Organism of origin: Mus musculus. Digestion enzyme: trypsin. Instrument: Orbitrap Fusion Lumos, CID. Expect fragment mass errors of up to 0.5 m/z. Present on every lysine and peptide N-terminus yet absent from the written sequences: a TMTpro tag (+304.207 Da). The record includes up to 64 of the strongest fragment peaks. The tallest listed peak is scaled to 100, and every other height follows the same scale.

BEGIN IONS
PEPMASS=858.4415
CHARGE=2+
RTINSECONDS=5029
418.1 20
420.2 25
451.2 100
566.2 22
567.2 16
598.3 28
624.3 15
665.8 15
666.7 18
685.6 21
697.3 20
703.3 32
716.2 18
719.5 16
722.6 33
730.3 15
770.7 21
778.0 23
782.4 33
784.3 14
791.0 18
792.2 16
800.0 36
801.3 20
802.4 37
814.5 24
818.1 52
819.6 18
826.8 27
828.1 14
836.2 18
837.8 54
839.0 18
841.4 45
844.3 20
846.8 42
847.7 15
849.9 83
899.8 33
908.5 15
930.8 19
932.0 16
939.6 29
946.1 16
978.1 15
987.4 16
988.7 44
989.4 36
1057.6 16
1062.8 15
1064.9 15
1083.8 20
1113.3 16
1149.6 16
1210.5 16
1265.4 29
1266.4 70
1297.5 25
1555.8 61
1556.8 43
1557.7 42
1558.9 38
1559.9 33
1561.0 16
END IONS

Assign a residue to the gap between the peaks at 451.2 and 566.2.
The gap is 115.0, which matches aspartate (D), residue mass 115.0.

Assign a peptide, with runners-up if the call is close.
#1 DFYSEFGDK | near certain

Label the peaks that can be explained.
{"420.2": "b1+", "451.2": "y1+", "566.2": "y2+", "730.3": "b3+", "1149.6": "y7+", "1265.4": "b8+"}

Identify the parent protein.
Nischarin (Nisch, Q80TM9), residues 1380 to 1388.

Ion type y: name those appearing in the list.
y1, y2 and y7.